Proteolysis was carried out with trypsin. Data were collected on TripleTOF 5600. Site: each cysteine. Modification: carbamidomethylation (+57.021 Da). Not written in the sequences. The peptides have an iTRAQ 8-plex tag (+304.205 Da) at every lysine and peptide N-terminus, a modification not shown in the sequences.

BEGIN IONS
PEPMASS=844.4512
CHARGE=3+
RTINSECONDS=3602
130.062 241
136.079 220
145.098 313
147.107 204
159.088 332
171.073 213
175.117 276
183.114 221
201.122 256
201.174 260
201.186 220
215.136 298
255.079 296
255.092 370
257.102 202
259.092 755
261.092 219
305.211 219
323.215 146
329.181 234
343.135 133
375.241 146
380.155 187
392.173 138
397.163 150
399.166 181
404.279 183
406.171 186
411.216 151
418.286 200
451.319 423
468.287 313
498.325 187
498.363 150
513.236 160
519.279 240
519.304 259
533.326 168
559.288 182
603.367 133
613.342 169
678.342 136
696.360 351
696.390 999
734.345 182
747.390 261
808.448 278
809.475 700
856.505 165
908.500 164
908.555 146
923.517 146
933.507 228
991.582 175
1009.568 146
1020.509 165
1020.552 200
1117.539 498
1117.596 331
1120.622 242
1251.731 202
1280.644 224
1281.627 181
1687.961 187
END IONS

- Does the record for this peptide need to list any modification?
  Negative.

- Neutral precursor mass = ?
  By the relation M = (m/z − 1.00728) × 3, M is 2530.332 Da.

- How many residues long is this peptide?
  Length: 19 residues.

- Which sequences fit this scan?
  #1 YIDIVTELYPSWLDGSSLR	99%

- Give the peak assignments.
  y1 175.117, y3 375.241, y5 519.279, y10++ 559.288, b3 696.390, y7 747.390, b4 809.475, b5 908.555, b6-H2O 991.582, b6 1009.568, y9 1020.509, b7-H2O 1120.622, b8 1251.731, y11 1280.644

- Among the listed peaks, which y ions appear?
  y1, y3, y5, y7, y9, y10 and y11.

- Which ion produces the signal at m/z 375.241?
  The peak at m/z 375.241 is assigned to y3, which represents the last 3 residues (SLR), charge 1+.